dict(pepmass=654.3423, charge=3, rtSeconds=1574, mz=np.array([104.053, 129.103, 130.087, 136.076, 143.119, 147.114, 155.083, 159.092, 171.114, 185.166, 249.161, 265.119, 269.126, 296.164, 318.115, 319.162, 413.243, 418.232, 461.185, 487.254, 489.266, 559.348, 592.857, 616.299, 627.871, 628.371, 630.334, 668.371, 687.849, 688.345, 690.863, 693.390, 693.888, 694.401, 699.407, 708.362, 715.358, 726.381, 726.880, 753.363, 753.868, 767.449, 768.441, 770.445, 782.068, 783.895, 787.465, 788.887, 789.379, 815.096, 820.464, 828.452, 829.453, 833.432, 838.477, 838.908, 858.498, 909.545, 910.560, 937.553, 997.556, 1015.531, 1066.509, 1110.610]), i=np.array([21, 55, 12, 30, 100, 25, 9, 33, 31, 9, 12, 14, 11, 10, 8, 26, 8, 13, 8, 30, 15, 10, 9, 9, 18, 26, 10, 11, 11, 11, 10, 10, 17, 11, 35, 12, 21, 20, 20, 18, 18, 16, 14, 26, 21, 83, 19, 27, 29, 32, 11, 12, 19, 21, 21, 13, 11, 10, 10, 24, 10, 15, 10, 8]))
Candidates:
- [Gln->pyro-Glu]-QALVDAETYREKLEQGK: 90%
PTMs: cyclisation to pyroglutamate on the N-terminus
Molecular formula: C85H137N23O30
Calculated monoisotopic mass: 1959.9902 Da
Mass error: +7.6 ppm
Share of listed intensity explained: 24%
Backbone bonds with an ion: 5 of 16
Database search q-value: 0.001
From protein: Amidohydrolase (DEACI_0623, A0A8S0WMQ7)
Fragment annotation: [(147.114, "y1"), (690.863, "y11++"), (726.381, "y12++"), (783.895, "y13++"), (833.432, "y14++"), (296.164, "b3"), (129.103, "y1-H2O"), (130.087, "y1-NH3"), (155.083, "a2"), (136.076, "Y immonium"), (726.880, "y12++ iso1")]
Probably co-isolated: GIVVREPSVVAMDMDNKAPLAVGDK (4+, m/z 653.60): b2 171.114, y3 319.162, y4 418.232, y7 699.407, y8 770.445, b9 937.553

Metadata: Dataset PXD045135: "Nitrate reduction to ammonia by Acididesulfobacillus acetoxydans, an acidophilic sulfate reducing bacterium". The biological source of the sample is Acididesulfobacillus acetoxydans. Sample details: strain: DSM 29876; material: cells; medium: anoxic basal medium with glycerol and yeast extract; time: mid-exponential phase; treatment: nitrate as electron acceptor (20 mM nitrate). Protease for the digest: trypsin. Instrument: Orbitrap Exploris 480 (fragmentation by HCD).